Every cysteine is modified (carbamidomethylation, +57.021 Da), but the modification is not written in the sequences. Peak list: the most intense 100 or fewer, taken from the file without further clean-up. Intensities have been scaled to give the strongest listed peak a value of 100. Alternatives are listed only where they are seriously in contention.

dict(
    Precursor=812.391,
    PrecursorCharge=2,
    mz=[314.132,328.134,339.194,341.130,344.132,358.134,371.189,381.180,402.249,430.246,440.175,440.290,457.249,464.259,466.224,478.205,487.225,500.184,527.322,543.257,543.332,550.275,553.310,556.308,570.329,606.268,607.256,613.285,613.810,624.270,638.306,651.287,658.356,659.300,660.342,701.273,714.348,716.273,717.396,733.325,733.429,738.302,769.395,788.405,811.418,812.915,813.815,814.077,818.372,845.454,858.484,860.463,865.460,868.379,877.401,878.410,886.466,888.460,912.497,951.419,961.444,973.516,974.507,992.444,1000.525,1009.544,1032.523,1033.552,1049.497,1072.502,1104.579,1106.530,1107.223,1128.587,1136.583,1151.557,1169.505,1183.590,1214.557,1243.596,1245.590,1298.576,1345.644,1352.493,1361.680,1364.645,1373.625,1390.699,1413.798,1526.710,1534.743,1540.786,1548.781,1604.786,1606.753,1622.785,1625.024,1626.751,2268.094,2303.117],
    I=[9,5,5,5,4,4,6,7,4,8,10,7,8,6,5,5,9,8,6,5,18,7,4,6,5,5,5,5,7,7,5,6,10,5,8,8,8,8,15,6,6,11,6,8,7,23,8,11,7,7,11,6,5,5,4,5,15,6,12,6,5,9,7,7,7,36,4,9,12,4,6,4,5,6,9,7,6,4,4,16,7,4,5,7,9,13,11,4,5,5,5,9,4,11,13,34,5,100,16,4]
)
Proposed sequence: MKGLIDEVNQDFTN
Posterior probability: 0.99
Alternative assignments: none close
Modified residues: none; Elemental formula: C69H110N18O25S; Calculated mass: 1622.7610 Da; Intensity explained: 15%; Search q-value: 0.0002; Protein match: Fibrinogen alpha chain (FGA, P02671); Neutral mass: 1622.767 Da; Termini: one end was not made by the enzyme
Assigned peaks: [(381.180, "y3"), (430.246, "b4"), (543.332, "b5"), (624.270, "y5"), (658.356, "b6"), (738.302, "y6"), (769.395, "b7-H2O"), (886.466, "b8"), (1000.525, "b9"), (1128.587, "b10"), (1243.596, "b11"), (1364.645, "y12"), (1373.625, "b12-NH3")]

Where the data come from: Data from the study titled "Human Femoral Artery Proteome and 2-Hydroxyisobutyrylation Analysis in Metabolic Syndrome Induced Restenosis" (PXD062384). The sample was taken from Homo sapiens. Tissue ground in liquid nitrogen, lysed in Triton X-100 buffer with protease inhibitors, acetone precipitated, trypsin digested, reduced and alkylated, desalted on Strata X SPE; Khib peptide enrichment for the modification analysis; timsTOF Pro LC-MS/MS. The protein sample was treated with trypsin for digestion. Tandem mass spectra were obtained on timsTOF Pro. Fragment m/z values are singly charged equivalents where a charge could be assigned, and as recorded otherwise.